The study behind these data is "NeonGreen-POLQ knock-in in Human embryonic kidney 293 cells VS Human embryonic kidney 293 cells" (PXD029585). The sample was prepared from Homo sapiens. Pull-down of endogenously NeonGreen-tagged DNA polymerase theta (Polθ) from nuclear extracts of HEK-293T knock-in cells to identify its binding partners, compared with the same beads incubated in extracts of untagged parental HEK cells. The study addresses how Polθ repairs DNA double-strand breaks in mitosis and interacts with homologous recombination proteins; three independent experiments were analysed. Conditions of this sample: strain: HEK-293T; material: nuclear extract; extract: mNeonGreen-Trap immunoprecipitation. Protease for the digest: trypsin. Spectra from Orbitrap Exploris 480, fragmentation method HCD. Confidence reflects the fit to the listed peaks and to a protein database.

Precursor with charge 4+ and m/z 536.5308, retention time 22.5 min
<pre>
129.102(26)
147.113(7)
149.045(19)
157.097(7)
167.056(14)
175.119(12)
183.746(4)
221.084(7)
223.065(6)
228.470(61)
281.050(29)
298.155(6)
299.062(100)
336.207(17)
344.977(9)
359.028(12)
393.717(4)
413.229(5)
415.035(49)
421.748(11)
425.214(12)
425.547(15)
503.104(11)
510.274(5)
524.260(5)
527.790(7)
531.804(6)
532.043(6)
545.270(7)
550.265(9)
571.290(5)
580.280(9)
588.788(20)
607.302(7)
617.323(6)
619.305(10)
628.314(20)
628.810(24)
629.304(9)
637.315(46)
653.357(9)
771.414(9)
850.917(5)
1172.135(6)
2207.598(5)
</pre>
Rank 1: KWKPSSGVPSTSDDSRRPR, probability 90%
Modified residues: none
Monoisotopic mass: 2142.0930 Da
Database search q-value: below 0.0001
Protein: Zinc finger CCHC-type and RNA-binding motif-containing protein 1 (ZCRB1, Q8TBF4)
Protein positions: 184-202
Neutral mass: 2142.094 Da
Stretches of unproven order: K1-K3, P4-G7, T11-D13, S15-P18
Fragment matches:
- y1, 175.119
- b2-NH3, 298.155
- y5++, 336.207
- y6++, 393.717
- y11+++, 425.214
- y11+++ M+1, 425.547
- b10++, 527.790
- y9++, 545.270
- y10-NH3++, 580.280
- y10++, 588.788
- y11-H2O++, 628.314
- y11-NH3++, 628.810
- y11++, 637.315
- b7, 771.414
- y16++, 850.917